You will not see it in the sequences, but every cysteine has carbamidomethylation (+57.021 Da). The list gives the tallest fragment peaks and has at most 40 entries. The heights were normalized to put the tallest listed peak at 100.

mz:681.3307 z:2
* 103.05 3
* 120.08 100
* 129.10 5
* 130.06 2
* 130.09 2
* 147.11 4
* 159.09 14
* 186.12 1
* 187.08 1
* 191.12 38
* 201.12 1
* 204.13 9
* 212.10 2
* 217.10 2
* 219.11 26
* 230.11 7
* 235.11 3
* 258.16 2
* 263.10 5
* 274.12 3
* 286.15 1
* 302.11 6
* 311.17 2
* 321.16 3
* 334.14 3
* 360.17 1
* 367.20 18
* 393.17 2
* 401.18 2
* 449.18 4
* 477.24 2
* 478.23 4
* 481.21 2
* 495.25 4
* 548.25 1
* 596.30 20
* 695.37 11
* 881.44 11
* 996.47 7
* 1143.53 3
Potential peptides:
1. FAFDWVTQYGK | very high
PTMs: none | Molecular formula: C67H88N14O17 | Precursor mass error: +1.2 ppm | Matched intensity: 95% | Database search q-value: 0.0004 | Observed mass: 1360.647 Da
Ions assigned:
  120.08 imm(F)
  129.10 y(1)-18
  130.09 y(1)-17
  147.11 y(1)
  159.09 imm(W)
  186.12 y(2)-18
  191.12 a(2)
  201.12 internal VT
  204.13 y(2)
  212.10 internal TQ-18
  219.11 b(2)
  230.11 internal TQ
  235.11 internal FD-28
  258.16 internal WV-28
  263.10 internal FD
  274.12 internal DW-28
  286.15 internal WV
  302.11 internal DW
  334.14 internal AFD
  367.20 y(3)
  393.17 internal TQY
  401.18 internal DWV
  449.18 internal FDW
  477.24 y(4)-18
  478.23 y(4)-17
  481.21 b(4)
  495.25 y(4)
  548.25 internal FDWV
  596.30 y(5)
  695.37 y(6)
  881.44 y(7)
  996.47 y(8)

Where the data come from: Digestion: trypsin. Note that the instrument was Q Exactive. Fragments with a clear isotope pattern were recalculated as singly charged ions.